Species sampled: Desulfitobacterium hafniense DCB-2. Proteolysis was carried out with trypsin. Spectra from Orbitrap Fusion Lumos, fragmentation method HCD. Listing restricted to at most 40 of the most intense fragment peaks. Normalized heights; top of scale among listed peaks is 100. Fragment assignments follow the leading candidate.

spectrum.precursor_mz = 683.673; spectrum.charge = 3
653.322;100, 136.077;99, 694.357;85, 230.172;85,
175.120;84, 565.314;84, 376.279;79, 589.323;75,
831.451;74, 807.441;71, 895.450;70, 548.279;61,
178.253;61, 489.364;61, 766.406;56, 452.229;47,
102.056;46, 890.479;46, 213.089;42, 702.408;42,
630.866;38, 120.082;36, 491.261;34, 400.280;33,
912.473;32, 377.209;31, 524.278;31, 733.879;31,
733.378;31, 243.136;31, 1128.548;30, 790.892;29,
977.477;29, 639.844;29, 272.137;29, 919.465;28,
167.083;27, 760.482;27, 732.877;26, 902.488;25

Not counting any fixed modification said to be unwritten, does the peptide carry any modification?
Yes, report a TMT 6/10/11-plex tag on the N-terminus, oxidation on M1 and oxidation on M8.

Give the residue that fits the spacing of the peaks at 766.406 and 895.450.
Subtraction gives 129.044, which matches the residue mass of glutamate (E) (129.043).

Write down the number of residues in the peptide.
Peptide length = 14 residues.

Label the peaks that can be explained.
y1 = 175.12; y3 = 452.23; y4 = 565.31; y5 = 694.36; y6 = 807.44; b1 = 377.21; b2 = 524.28; b3 = 653.32; b4 = 766.41; b5 = 895.45; y2-NH3 = 272.14; y7-CH4SO = 890.48; b3-CH4SO = 589.32; b4-CH4SO = 702.41; b5-CH4SO = 831.45; b6-CH4SO = 902.49; internal-EL = 243.14; imm(E) = 102.06; imm(F) = 120.08; imm(Y) = 136.08; whole tag = 230.17

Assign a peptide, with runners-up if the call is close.
(+229.16)-M(+15.99)FELEAEM(+15.99)LELYNR
Confidence: 99%

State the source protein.
ABC transporter related (Dhaf_3134, B8G096), residues 94 to 107.